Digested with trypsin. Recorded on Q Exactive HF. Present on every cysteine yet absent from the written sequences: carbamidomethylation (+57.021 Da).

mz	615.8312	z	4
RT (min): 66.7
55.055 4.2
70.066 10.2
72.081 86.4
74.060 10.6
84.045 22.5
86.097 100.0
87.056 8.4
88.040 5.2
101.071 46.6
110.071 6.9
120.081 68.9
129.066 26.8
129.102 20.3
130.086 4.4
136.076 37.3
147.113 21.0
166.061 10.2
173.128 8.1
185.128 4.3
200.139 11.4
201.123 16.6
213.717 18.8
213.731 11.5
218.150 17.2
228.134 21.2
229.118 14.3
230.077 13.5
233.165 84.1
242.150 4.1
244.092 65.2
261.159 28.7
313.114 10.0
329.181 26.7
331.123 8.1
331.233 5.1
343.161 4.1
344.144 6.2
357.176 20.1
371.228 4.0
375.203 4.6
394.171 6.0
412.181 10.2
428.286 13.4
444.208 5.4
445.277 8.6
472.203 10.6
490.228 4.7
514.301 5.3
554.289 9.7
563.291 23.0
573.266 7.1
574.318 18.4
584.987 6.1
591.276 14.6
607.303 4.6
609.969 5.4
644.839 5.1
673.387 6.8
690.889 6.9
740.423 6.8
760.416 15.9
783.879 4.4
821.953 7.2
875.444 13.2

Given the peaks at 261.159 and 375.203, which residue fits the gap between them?
Subtraction gives 114.044, which matches the residue mass of asparagine (N) (114.043).

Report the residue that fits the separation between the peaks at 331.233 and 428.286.
gap=97.053; residue=proline (P); residue mass=97.053

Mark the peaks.
147.11 y1, 74.06 y1++, 331.23 y3, 428.29 y4, 690.89 y12++, 740.42 y13++, 821.95 y14++, 261.16 b2, 375.20 b3, 490.23 b4, 591.28 b5, 129.10 y1-H2O, 130.09 y1-NH3, 573.27 b5-H2O, 233.17 a2, 173.13 int TV-CO, 185.13 int AL, 200.14 int LN-CO, 201.12 int TV, 228.13 int LN, 230.08 int ND, 313.11 int NDT-H2O, 329.18 int TVQ, 331.12 int NDT, 343.16 int LND, 444.21 int LNDT, 70.07 immonium P, 72.08 immonium V, 84.05 immonium Q-NH3, 86.10 immonium L/I, 87.06 immonium N, 88.04 immonium D, 101.07 immonium Q, 110.07 immonium H, 120.08 immonium F, 136.08 immonium Y

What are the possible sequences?
* FLNDTVQYVDQHPKPLHPALK - 0.95
Apparently also in the isolation window: GADLDSVENIAK/2 at m/z 616.31, with 129.07 b2, 218.15 y2, 244.09 b3, 357.18 b4, 445.28 y4, 472.20 b5, 574.32 y5, 673.39 y6, 760.42 y7, 875.44 y8